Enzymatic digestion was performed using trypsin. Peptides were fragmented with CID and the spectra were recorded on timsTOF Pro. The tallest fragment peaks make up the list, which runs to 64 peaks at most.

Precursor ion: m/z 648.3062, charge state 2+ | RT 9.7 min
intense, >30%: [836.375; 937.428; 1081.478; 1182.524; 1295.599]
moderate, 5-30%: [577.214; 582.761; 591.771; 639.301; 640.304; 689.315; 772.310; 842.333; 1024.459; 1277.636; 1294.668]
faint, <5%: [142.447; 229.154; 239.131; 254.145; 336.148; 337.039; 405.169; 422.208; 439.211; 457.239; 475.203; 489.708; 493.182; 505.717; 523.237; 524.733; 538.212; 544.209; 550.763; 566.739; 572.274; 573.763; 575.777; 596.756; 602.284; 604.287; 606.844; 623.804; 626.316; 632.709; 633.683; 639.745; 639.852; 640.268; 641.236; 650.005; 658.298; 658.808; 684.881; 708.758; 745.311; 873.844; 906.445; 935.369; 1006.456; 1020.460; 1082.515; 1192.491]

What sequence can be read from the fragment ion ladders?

The neutral mass is 1294.598 Da for the 2+ precursor at m/z 648.3062.

y series, C-terminal end first, starting from the mass of water plus a proton (19.018):
y 439.211: +420.193 = an unassigned stretch
y 602.284: +163.073 = Y
y 689.315: +87.031 = S
y 836.375: +147.060 = F
y 937.428: +101.053 = T
y 1024.459: +87.031 = S
y 1081.478: +57.019 = G
y 1182.524: +101.046 = T
Last y -> MH+ (whole peptide): 113.08 = L/I

Reading, N- to C-terminus: LTGSTFSY[420.193 Da] (unresolved stretches are given as masses). L is written for L/I.

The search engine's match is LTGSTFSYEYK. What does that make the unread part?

420.193: EYK, 420.201 by calculation
Its calculated mass is 1294.608 Da, and the precursor gives 1294.598.

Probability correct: 0.99
Peak annotations:
b(3)-18 254.15
y(3) 439.21
y(10)-18^2+ 582.76
y(10)^2+ 591.77
y(4) 602.28
prec-18^2+ 639.30
y(5) 689.32
y(6) 836.38
y(7) 937.43
y(8)-18 1006.46
y(8) 1024.46
y(9) 1081.48
y(10) 1182.52